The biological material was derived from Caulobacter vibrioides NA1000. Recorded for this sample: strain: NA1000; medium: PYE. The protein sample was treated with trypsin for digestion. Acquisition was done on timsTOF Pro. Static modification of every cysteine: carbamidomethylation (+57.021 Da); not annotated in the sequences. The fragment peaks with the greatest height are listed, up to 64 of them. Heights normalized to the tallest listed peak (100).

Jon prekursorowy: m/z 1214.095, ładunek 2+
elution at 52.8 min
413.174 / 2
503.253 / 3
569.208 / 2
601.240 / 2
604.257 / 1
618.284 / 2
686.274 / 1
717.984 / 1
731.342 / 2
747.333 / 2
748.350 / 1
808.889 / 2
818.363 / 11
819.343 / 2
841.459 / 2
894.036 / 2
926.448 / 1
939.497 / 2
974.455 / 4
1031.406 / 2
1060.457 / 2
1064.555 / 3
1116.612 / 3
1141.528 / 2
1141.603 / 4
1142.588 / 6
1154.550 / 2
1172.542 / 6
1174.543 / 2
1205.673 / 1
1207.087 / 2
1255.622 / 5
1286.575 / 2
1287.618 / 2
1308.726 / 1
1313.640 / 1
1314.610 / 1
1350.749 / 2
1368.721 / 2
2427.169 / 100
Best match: IMEGDALDDVINPLIAEDQAER (confidence 0.90)
Modified residues: none
Molecular formula: C102H167N27O39S
Calculated mass: 2426.1635 Da
Explained intensity: 71%
Bond coverage: 7 of 21
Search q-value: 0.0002
From protein: Peptide chain release factor 1 (prfA, Q9A9V5)
Location: 326-347
Protein's organism: Caulobacter vibrioides
Observed mass: 2426.175 Da
Interpreted peaks:
503.253  y4
618.284  y5
747.333  y6
818.363  y7
1141.603  y10
1154.550  b11-18
1172.542  b11
1255.622  y11
1286.575  b12
1368.721  y12
2427.169  prec